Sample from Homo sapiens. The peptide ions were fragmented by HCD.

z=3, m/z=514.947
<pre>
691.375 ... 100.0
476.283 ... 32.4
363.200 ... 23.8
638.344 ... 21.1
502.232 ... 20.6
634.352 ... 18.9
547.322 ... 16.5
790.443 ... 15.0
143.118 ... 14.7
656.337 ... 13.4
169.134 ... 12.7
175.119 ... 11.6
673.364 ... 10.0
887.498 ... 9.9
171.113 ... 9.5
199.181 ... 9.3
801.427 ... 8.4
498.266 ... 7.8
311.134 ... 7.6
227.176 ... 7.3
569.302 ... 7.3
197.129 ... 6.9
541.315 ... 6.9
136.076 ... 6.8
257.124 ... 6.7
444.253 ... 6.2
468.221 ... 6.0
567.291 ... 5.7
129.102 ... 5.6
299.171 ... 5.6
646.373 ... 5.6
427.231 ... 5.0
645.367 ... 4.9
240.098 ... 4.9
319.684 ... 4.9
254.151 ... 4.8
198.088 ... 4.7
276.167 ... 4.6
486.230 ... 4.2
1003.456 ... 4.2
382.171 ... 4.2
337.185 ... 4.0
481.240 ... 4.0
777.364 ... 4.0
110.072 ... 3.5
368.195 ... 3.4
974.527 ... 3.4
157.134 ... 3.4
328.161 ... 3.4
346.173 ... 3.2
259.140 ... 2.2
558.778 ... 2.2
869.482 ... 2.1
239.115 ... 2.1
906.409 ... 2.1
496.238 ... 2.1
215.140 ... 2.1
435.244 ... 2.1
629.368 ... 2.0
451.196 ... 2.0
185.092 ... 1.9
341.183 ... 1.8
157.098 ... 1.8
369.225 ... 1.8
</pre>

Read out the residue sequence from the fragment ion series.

The precursor at m/z 514.947 with charge 3+ has a neutral mass of 1541.819 Da.

y-ion ladder, read starting at the C-terminus, from H2O plus a proton (19.018):
y1 175.119: +156.101 = R
y2 276.167: +101.048 = T
y3 363.200: +87.033 = S
y4 476.283: +113.083 = L/I
y5 547.322: +71.039 = A
y6 634.352: +87.030 = S
y7 691.375: +57.023 = G
y8 790.443: +99.068 = V
y9 887.498: +97.055 = P
y10 974.527: +87.029 = S
What remains between the final y ion and the whole peptide (MH+)? 568.30 = an unread stretch

b ions read from the N-terminal end; the starting point is a proton (1.007):
b2 171.113: +170.106 = a gap that may be A + V, or G + L/I (this step gives no order)
b3 299.171: +128.058 = Q
b4 427.231: +128.060 = Q
b5 498.266: +71.035 = A
b6 569.302: +71.036 = A
b7 656.337: +87.035 = S

These steps get as far as [gap 170.106]QQAASPVGSALSTR, leaving the gaps open. L stands for leucine or isoleucine, which have the same mass.

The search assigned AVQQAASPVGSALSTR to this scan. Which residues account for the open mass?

AV weighs 170.106, for the gap of 170.106.
Calculated mass 1541.816 Da; observed 1541.819 Da.

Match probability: 0.99
Peak assignments: [(691.38, "y7"), (476.28, "y4"), (363.20, "y3"), (634.35, "y6"), (547.32, "y5"), (790.44, "y8"), (143.12, "a2"), (656.34, "b7"), (169.13, "int. PV-CO"), (175.12, "y1"), (673.36, "y7-H2O"), (887.50, "y9"), (171.11, "b2"), (498.27, "b5"), (569.30, "b6"), (197.13, "int. PV"), (257.12, "int. QQ"), (444.25, "y9^2+"), (129.10, "int. VG-CO"), (299.17, "b3"), (427.23, "b4"), (254.15, "int. PVG"), (276.17, "y2"), (337.19, "y7-H2O^2+"), (481.24, "b5-NH3"), (974.53, "y10"), (328.16, "int. QQA"), (346.17, "y3-NH3"), (259.14, "y2-NH3"), (869.48, "y9-H2O"), (435.24, "y9-H2O^2+"), (185.09, "int. SP"), (341.18, "int. SPVG"), (157.10, "int. VG")]